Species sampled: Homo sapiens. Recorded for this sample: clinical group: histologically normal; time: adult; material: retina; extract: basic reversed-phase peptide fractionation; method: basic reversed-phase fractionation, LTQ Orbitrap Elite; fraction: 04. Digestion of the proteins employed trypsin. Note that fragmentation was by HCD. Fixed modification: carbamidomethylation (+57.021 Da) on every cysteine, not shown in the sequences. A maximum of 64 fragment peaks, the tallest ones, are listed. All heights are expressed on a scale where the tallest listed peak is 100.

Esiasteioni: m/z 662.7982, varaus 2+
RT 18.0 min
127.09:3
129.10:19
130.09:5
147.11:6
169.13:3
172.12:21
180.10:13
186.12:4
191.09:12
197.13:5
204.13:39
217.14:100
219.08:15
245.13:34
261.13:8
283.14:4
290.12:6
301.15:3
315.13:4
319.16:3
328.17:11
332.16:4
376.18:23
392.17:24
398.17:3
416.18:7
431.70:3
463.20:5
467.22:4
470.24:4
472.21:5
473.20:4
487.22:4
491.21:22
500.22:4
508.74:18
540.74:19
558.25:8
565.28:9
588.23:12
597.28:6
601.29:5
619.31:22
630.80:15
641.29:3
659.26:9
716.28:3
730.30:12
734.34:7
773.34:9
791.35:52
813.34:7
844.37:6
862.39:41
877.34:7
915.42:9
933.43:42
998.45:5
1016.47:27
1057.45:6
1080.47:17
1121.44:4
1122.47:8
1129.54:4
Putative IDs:
#1 MLM[Oxidation]AAGDKDGDGK [0.99]
Mods: oxidation on M3
Elemental formula: C52H89N15O21S2
Monoisotopic mass: 1323.5799 Da
Protein: Parvalbumin alpha (PVALB, P20472)
Position in protein: 85-97
Species: Homo sapiens
Neutral mass: 1323.582 Da
Residues the ladder does not order: none
Assigned peaks:
217.14: a(2)
791.35: y(8)
933.43: y(10)
862.39: y(9)
204.13: y(2)
245.13: b(2)
1016.47: y(11)-CH4SO
392.17: b(3)
376.18: y(4)
491.21: y(5)
619.31: y(6)
129.10: y(1)-H2O
540.74: y(11)(2+)
508.74: y(11)-CH4SO(2+)
1080.47: y(11)
219.08: internal-M[Oxidation]A
630.80: p-CH4SO(2+)
191.09: internal-M[Oxidation]A-CO
328.17: b(3)-CH4SO
773.34: y(8)-H2O
915.42: y(10)-H2O
565.28: y(12)-CH4SO(2+)
261.13: internal-LM[Oxidation]
734.34: y(7)
416.18: internal-GDKD
290.12: internal-M[Oxidation]AA
597.28: y(12)(2+)
147.11: y(1)
844.37: y(9)-H2O
130.09: y(1)-NH3
463.20: b(4)
601.29: y(6)-H2O
186.12: y(2)-H2O
332.16: internal-LM[Oxidation]A
467.22: y(10)(2+)
473.20: y(5)-H2O
315.13: internal-AAGD
470.24: b(5)-CH4SO
301.15: y(3)-H2O
431.70: y(9)(2+)
319.16: y(3)